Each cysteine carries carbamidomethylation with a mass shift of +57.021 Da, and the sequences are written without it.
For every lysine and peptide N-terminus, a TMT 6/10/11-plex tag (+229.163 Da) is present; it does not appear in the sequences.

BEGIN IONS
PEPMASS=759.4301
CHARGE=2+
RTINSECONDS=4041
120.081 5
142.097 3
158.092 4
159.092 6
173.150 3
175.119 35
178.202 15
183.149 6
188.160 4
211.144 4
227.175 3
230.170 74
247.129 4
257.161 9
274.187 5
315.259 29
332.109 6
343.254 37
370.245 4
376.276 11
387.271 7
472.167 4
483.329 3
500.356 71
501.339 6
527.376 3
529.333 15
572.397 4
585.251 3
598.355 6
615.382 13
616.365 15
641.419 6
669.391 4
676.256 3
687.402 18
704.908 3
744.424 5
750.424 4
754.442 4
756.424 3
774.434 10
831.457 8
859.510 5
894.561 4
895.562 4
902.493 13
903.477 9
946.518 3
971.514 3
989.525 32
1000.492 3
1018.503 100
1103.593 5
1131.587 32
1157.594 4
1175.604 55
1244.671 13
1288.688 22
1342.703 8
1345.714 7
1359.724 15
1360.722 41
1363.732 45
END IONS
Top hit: LWSASEDLLVR 99%
PTMs: only the fixed ones | Theoretical neutral mass: 1516.8452 Da | Precursor mass error: +0.3 ppm | Intensity explained: 74% | Backbone bonds with an ion: 10 of 10 | From protein: Ras GTPase-activating-like protein IQGAP2 (Iqgap2, Q3UQ44) | Position in protein: 656-666 | Organism: Mus musculus | Order taken from the database: none
Annotation: 175.119 -> y1+; 274.187 -> y2+; 387.271 -> y3+; 500.356 -> y4+; 615.382 -> y5+; 744.424 -> y6+; 831.457 -> y7+; 902.493 -> y8+; 989.525 -> y9+; 1175.604 -> y10+; 343.254 -> b1+; 529.333 -> b2+; 616.365 -> b3+; 687.402 -> b4+; 774.434 -> b5+; 903.477 -> b6+; 1018.503 -> b7+; 1131.587 -> b8+; 1244.671 -> b9+; 158.092 -> y1-NH3+; 257.161 -> y2-NH3+; 370.245 -> y3-NH3+; 483.329 -> y4-NH3+; 971.514 -> y9-H2O+; 1157.594 -> y10-H2O+; 598.355 -> b3-H2O+; 669.391 -> b4-H2O+; 756.424 -> b5-H2O+; 1000.492 -> b7-H2O+; 315.259 -> a1+; 501.339 -> a2+; 1103.593 -> a8+; 750.424 -> precursor-H2O++; 227.175 -> internal LL; 332.109 -> internal SED; 159.092 -> imm. W; 230.170 -> intact tag

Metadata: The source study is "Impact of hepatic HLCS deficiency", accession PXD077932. Derived from Mus musculus. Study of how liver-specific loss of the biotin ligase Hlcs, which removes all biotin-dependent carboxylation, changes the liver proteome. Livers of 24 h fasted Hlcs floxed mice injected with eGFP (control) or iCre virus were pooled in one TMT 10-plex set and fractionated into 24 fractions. Recorded for this sample: run type: fraction series; material: liver; genotype: Hlcs floxed; time: 24 h fasted; tmt mix: eGFP-injected control and iCre-injected Hlcs liver knockout; fraction: 7. Protein digestion was performed with trypsin. The peptide ions were fragmented by HCD; the mass spectrometer was Orbitrap Fusion Lumos.